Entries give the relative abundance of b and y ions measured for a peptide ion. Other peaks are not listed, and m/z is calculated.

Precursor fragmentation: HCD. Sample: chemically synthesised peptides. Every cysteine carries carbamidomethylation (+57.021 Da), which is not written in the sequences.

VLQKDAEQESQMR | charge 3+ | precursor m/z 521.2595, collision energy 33
> mz:175.119 ab:17 <y1>
> mz:213.160 ab:28 <b2>
> mz:261.129 ab:3 <y4(2+)>
> mz:306.159 ab:15 <y2>
> mz:341.218 ab:5 <b3>
> mz:389.679 ab:1 <y6(2+)>
> mz:392.714 ab:3 <b7(2+)>
> mz:434.218 ab:15 <y3>
> mz:456.743 ab:2 <b8(2+)>
> mz:521.250 ab:100 <y4>
> mz:584.340 ab:3 <b5>
> mz:611.280 ab:27 <y10(2+)>
> mz:650.293 ab:59 <y5>
> mz:655.377 ab:5 <b6>
> mz:675.309 ab:21 <y11(2+)>
> mz:731.851 ab:21 <y12(2+)>
> mz:778.351 ab:31 <y6>
> mz:784.420 ab:11 <b7>
> mz:907.394 ab:11 <y7>
> mz:912.479 ab:5 <b8>
> mz:978.431 ab:12 <y8>
> mz:1093.458 ab:25 <y9>
> mz:1221.553 ab:6 <y10>

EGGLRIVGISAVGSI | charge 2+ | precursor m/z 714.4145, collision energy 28
> mz:132.102 ab:23 <y1>
> mz:219.134 ab:42 <y2>
> mz:276.155 ab:34 <y3>
> mz:357.177 ab:2 <b4>
> mz:375.224 ab:25 <y4>
> mz:446.261 ab:6 <y5>
> mz:448.272 ab:12 <b9(2+)>
> mz:491.788 ab:28 <b10(2+)>
> mz:527.306 ab:35 <b11(2+)>
> mz:533.293 ab:17 <y6>
> mz:576.840 ab:19 <b12(2+)>
> mz:605.351 ab:20 <b13(2+)>
> mz:626.362 ab:13 <b6>
> mz:648.867 ab:9 <b14(2+)>
> mz:703.398 ab:5 <y8>
> mz:725.430 ab:33 <b7>
> mz:782.452 ab:10 <b8>
> mz:802.467 ab:2 <y9>
> mz:895.536 ab:67 <b9>
> mz:982.568 ab:21 <b10>
> mz:1053.605 ab:100 <b11>
> mz:1071.652 ab:2 <y11>
> mz:1152.674 ab:66 <b12>
> mz:1209.695 ab:27 <b13>
> mz:1296.727 ab:4 <b14>

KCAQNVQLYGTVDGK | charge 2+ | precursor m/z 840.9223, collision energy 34
> mz:147.113 ab:16 <y1>
> mz:204.134 ab:100 <y2>
> mz:289.133 ab:20 <b2>
> mz:319.161 ab:80 <y3>
> mz:415.203 ab:3 <b7(2+)>
> mz:418.230 ab:30 <y4>
> mz:471.745 ab:4 <b8(2+)>
> mz:488.229 ab:4 <b4>
> mz:519.277 ab:16 <y5>
> mz:576.299 ab:64 <y6>
> mz:602.271 ab:14 <b5>
> mz:701.340 ab:27 <b6>
> mz:739.362 ab:57 <y7>
> mz:829.398 ab:23 <b7>
> mz:852.446 ab:36 <y8>
> mz:942.483 ab:26 <b8>
> mz:980.505 ab:33 <y9>
> mz:1079.573 ab:21 <y10>
> mz:1105.546 ab:12 <b9>
> mz:1193.616 ab:18 <y11>
> mz:1263.615 ab:5 <b11>
> mz:1321.675 ab:6 <y12>
> mz:1392.712 ab:15 <y13>
> mz:1477.710 ab:6 <b13>
> mz:1552.742 ab:6 <y14>

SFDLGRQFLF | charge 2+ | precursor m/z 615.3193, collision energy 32
> mz:166.086 ab:20 <y1>
> mz:235.108 ab:1 <b2>
> mz:279.170 ab:14 <y2>
> mz:338.674 ab:9 <b6(2+)>
> mz:402.704 ab:5 <b7(2+)>
> mz:476.238 ab:6 <b8(2+)>
> mz:676.341 ab:14 <b6>
> mz:767.420 ab:1 <y6>
> mz:804.400 ab:100 <b7>
> mz:951.468 ab:92 <b8>
> mz:995.531 ab:2 <y8>
> mz:1064.552 ab:15 <b9>

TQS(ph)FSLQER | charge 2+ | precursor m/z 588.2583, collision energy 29
> mz:175.119 ab:14 <y1>
> mz:230.114 ab:96 <b2>
> mz:304.162 ab:23 <y2>
> mz:397.112 ab:12 <b3>
> mz:432.220 ab:41 <y3>
> mz:537.734 ab:11 <y8(2+)>
> mz:545.304 ab:41 <y4>
> mz:631.212 ab:2 <b5>
> mz:632.336 ab:95 <y5>
> mz:779.405 ab:96 <y6>
> mz:946.403 ab:100 <y7>

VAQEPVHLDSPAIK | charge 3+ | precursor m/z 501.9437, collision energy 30
> mz:147.113 ab:18 <y1>
> mz:171.113 ab:43 <b2>
> mz:260.197 ab:10 <y2>
> mz:299.171 ab:7 <b3>
> mz:428.287 ab:8 <y4>
> mz:440.748 ab:38 <y8(2+)>
> mz:490.282 ab:4 <y9(2+)>
> mz:515.319 ab:18 <y5>
> mz:538.809 ab:73 <y10(2+)>
> mz:603.330 ab:19 <y11(2+)>
> mz:630.346 ab:16 <y6>
> mz:667.359 ab:29 <y12(2+)>
> mz:702.878 ab:100 <y13(2+)>
> mz:743.430 ab:21 <y7>
> mz:880.489 ab:18 <y8>
> mz:1076.610 ab:26 <y10>
> mz:1205.652 ab:5 <y11>

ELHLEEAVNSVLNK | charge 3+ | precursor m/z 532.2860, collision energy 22
> mz:147.113 ab:5 <y1>
> mz:243.134 ab:1 <b2>
> mz:261.156 ab:12 <y2>
> mz:280.674 ab:3 <y5(2+)>
> mz:311.663 ab:1 <b5(2+)>
> mz:337.695 ab:32 <y6(2+)>
> mz:374.240 ab:32 <y3>
> mz:376.185 ab:5 <b6(2+)>
> mz:380.193 ab:3 <b3>
> mz:387.229 ab:17 <y7(2+)>
> mz:411.703 ab:39 <b7(2+)>
> mz:422.748 ab:2 <y8(2+)>
> mz:461.237 ab:27 <b8(2+)>
> mz:473.308 ab:19 <y4>
> mz:493.277 ab:3 <b4>
> mz:518.259 ab:11 <b9(2+)>
> mz:560.340 ab:40 <y5>
> mz:561.775 ab:11 <b10(2+)>
> mz:611.309 ab:2 <b11(2+)>
> mz:622.320 ab:5 <b5>
> mz:667.851 ab:1 <b12(2+)>
> mz:674.383 ab:100 <y6>
> mz:751.362 ab:11 <b6>
> mz:773.452 ab:8 <y7>
> mz:822.399 ab:72 <b7>
> mz:921.468 ab:16 <b8>
> mz:1035.510 ab:1 <b9>

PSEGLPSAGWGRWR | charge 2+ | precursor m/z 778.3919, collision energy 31
> mz:175.119 ab:26 <y1>
> mz:185.092 ab:16 <b2>
> mz:314.135 ab:13 <b3>
> mz:361.198 ab:10 <y2>
> mz:371.156 ab:43 <b4>
> mz:444.733 ab:2 <y7(2+)>
> mz:484.240 ab:31 <b5>
> mz:536.775 ab:46 <y9(2+)>
> mz:574.321 ab:5 <y4>
> mz:581.293 ab:3 <b6>
> mz:593.317 ab:10 <y10(2+)>
> mz:621.828 ab:100 <y11(2+)>
> mz:668.325 ab:2 <b7>
> mz:686.349 ab:17 <y12(2+)>
> mz:691.336 ab:3 <b13(2+)>
> mz:729.865 ab:21 <y13(2+)>
> mz:739.362 ab:3 <b8>
> mz:760.400 ab:13 <y5>
> mz:796.384 ab:1 <b9>
> mz:817.422 ab:9 <y6>
> mz:888.459 ab:5 <y7>
> mz:975.491 ab:5 <y8>
> mz:982.463 ab:2 <b10>
> mz:1039.484 ab:1 <b11>
> mz:1072.544 ab:59 <y9>
> mz:1185.628 ab:2 <y10>
> mz:1195.585 ab:9 <b12>
> mz:1242.649 ab:5 <y11>
> mz:1371.692 ab:1 <y12>
> mz:1381.665 ab:6 <b13>
> mz:1458.724 ab:2 <y13>

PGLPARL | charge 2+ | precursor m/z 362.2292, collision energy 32
> mz:155.081 ab:77 <b2>
> mz:228.650 ab:4 <y4(2+)>
> mz:268.166 ab:7 <b3>
> mz:288.203 ab:2 <y2>
> mz:359.240 ab:5 <y3>
> mz:456.293 ab:100 <y4>
> mz:569.377 ab:15 <y5>
> mz:626.398 ab:75 <y6>

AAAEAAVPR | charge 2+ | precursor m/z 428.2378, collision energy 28
> mz:143.081 ab:43 <b2>
> mz:175.119 ab:3 <y1>
> mz:214.119 ab:23 <b3>
> mz:257.161 ab:2 <y5(2+)>
> mz:272.172 ab:27 <y2>
> mz:321.682 ab:1 <y6(2+)>
> mz:343.161 ab:15 <b4>
> mz:357.201 ab:4 <y7(2+)>
> mz:371.240 ab:18 <y3>
> mz:414.198 ab:5 <b5>
> mz:442.277 ab:51 <y4>
> mz:485.235 ab:3 <b6>
> mz:513.314 ab:100 <y5>
> mz:642.357 ab:45 <y6>
> mz:713.394 ab:47 <y7>
> mz:784.431 ab:3 <y8>

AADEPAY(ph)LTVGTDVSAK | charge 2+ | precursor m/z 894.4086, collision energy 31
> mz:143.081 ab:6 <b2>
> mz:147.113 ab:6 <y1>
> mz:218.150 ab:5 <y2>
> mz:258.108 ab:19 <b3>
> mz:305.182 ab:10 <y3>
> mz:387.151 ab:6 <b4>
> mz:404.250 ab:8 <y4>
> mz:519.277 ab:3 <y5>
> mz:620.325 ab:5 <y6>
> mz:677.346 ab:41 <y7>
> mz:701.337 ab:100 <y13(2+)>
> mz:776.415 ab:18 <y8>
> mz:798.271 ab:5 <b7>
> mz:877.463 ab:29 <y9>
> mz:911.355 ab:6 <b8>
> mz:990.547 ab:23 <y10>
> mz:1233.576 ab:11 <y11>
> mz:1304.613 ab:6 <y12>
> mz:1401.666 ab:23 <y13>